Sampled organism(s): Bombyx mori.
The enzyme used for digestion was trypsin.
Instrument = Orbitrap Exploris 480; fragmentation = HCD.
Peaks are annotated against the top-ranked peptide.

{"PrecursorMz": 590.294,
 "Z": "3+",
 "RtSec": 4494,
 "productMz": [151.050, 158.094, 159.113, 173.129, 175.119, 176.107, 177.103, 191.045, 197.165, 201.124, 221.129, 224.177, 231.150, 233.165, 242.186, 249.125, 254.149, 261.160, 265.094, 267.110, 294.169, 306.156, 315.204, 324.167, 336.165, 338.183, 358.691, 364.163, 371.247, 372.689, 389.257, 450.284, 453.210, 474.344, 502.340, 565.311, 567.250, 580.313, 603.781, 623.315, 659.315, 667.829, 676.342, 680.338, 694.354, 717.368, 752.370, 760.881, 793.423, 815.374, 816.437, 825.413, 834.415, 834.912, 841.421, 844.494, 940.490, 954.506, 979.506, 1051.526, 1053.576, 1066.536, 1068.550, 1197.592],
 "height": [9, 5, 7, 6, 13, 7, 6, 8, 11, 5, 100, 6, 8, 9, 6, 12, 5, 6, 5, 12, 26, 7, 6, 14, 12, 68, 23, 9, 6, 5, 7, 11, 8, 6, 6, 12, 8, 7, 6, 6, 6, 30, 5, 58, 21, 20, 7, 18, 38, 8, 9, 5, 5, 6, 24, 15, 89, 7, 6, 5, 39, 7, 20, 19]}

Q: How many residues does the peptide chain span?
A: Peptide length = 14 residues.

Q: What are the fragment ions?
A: {"a(2)": 221.129, "y(10)++": 667.829, "y(6)": 841.421, "y(5)": 694.354, "y(11)++": 717.368, "y(8)": 1068.550, "y(9)": 1197.592, "y(12)++": 760.881, "internal-SVH": 324.167, "b(2)": 249.125, "y(4)": 565.311, "y(3)": 450.284, "internal-SVHE": 453.210, "b(7)": 815.374, "y(7)": 954.506, "internal-SVH-H2O": 306.156, "y(12)-NH3++": 752.370, "y(10)-NH3++": 659.315, "y(13)++ isotope": 834.912, "y(13)-H2O++": 825.413, "y(5)-H2O": 676.342, "y(8)-NH3": 1051.526, "y(13)++": 834.415}

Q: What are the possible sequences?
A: TFSVHENLFEDRFK, probability 99%

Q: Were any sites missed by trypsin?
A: n = 1; after R12.

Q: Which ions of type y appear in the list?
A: y3, y4, y5, y6, y7, y8, y9, y10, y11, y12 and y13.

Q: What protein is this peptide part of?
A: Carboxylic ester hydrolase (692374, B2ZDZ0), residues 548 to 561 (other genes whose proteins hold it: 1).

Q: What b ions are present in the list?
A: b2 and b7.